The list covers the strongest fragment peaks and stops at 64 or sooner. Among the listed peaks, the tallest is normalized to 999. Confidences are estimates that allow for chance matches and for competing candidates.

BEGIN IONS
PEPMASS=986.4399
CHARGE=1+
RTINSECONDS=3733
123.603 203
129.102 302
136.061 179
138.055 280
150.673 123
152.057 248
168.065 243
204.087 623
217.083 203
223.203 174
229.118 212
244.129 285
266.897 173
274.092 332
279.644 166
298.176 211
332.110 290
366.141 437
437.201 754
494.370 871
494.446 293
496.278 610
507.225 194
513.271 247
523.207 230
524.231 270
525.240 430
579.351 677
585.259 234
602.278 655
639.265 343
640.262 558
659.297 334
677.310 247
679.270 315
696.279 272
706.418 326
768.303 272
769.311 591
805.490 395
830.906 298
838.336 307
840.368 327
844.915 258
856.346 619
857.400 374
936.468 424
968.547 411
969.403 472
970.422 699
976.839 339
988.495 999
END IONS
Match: [Gln->pyro-Glu]-QPVESDESL [probable]
Elemental formula: C41H63N9O19 | Calculated monoisotopic mass: 985.4240 Da | Error: +8.7 ppm | Matched intensity: 14% | Cleavages seen: 5 of 8 | Protein match: Interleukin-1 receptor-associated kinase 1 (IRAK1, P51617) | Residues: 584-592 | Residues the ladder does not order: Q1-V3, S8-L9
Labelled peaks: 437.20 (b4) | 524.23 (b5) | 639.27 (b6) | 679.27 (y6) | 768.30 (b7) | 857.40 (y8-H2O) | 969.40 (prec-NH3)

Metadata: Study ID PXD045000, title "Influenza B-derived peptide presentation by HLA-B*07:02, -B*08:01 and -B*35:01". The analysed material came from Homo sapiens. Undigested sample; no protease applied. Spectra were acquired on Q Exactive.